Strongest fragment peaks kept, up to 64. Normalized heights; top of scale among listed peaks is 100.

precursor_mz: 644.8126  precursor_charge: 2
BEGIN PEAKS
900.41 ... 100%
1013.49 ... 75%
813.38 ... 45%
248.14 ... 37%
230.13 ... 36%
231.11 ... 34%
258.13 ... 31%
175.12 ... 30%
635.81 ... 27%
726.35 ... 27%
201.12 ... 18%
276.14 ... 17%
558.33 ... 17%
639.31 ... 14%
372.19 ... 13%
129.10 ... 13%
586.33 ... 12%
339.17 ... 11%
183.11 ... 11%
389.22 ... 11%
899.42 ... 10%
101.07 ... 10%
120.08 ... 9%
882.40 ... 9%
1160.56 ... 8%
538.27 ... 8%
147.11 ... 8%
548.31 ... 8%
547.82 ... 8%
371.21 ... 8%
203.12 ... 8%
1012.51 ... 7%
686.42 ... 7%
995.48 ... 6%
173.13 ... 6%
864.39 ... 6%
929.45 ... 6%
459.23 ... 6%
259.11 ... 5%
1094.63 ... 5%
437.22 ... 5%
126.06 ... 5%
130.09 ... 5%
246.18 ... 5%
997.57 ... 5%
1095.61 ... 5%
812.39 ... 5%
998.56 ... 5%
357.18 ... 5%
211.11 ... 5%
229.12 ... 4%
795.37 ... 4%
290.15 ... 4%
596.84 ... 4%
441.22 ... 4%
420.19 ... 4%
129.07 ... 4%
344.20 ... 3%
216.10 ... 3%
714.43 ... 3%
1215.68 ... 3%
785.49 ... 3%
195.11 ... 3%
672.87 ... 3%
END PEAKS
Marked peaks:
101.07,a1
120.08,imm(F)
173.13,int LS-CO
175.12,y1
183.11,int LS-H2O
201.12,int LS
248.14,a2
258.13,b2-H2O
259.11,b2-NH3
276.14,b2
290.15,y2
371.21,b3-H2O
372.19,b3-NH3
389.22,b3
420.19,y3-NH3
437.22,y3
459.23,b4-NH3
538.27,y4
635.81,precursor-H2O++
639.31,y5
726.35,y6
795.37,y7-H2O
813.38,y7
882.40,y8-H2O
900.41,y8
995.48,y9-H2O
1013.49,y9
1160.56,y10
Ranking:
1. QFLSSSTTFN(+0.98)R | 0.99
Modified residues: deamidation on N10 | Molecular formula: C56H85N15O20 | Calculated mass: 1287.6095 Da | Precursor error: +0.9 ppm | Bond coverage: 10 of 10 | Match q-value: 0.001 | Protein's organism: Zalophus californianus | Order taken from the database: none

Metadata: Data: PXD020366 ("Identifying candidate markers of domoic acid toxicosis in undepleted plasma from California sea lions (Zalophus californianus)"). The origin of the sample is Zalophus californianus. Experimental condition: material: plasma, undepleted. Cleaved with trypsin. Mass spectrometer: Orbitrap Fusion Lumos.